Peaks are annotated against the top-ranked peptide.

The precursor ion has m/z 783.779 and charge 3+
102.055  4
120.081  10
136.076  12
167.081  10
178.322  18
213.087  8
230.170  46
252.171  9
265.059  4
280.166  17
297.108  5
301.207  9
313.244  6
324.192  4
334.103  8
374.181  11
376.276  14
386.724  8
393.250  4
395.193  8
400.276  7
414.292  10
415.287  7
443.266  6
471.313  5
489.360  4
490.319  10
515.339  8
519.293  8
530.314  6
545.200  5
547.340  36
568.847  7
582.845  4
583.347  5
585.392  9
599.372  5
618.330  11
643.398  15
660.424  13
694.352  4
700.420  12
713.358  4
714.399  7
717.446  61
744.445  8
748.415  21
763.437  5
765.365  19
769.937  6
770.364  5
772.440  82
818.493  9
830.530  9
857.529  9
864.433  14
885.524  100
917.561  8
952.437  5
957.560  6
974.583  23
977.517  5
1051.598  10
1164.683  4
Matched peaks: 885.524 b6; 772.440 b5; 717.446 y5; 230.170 tag ion; 547.340 y3; 974.583 y8; 643.398 b4; 660.424 y4; 700.420 y5-NH3; 414.292 b2; 490.319 y2; 1051.598 b8-H3PO4; 585.392 int. GLGK(+229.16); 301.207 b1; 857.529 a6; 830.530 y6; 744.445 a5; 515.339 b3; 917.561 y7; 415.287 int. GK(+229.16); 957.560 y8-NH3; 530.314 y3-NH3; 102.055 immonium E; 265.059 int. PS(+79.97); 1164.683 b9-H3PO4
Rank 1: (+229.16)-AITQELPS(+79.97)LLGSIGLGK(+229.16)N, very high
Modifications: a TMT 6/10/11-plex tag on the N-terminus, phosphorylation on S8 and a TMT 6/10/11-plex tag on K17
Calculated mass: 2348.3122 Da
Bond coverage: 13 of 17
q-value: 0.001
Protein: Sarcalumenin (Srl, Q7TQ48)
Residues: 433-450
Organism: Mus musculus
Observed mass: 2348.315 Da
Peptide ends: one end was not made by the enzyme
Order not shown by the fragments: P7-L10, K17-N18

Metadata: Sample source (organism): Mus musculus. The sample: strain: C57BL/6J; material: quadriceps muscle; extract: TiO2 phosphopeptide enrichment (acetyl-lysine flow-through); sex: male; mixed groups: young, aged, aged + Corylin, pooled reference. The digest was prepared with trypsin. Spectra were acquired on Orbitrap Fusion Lumos.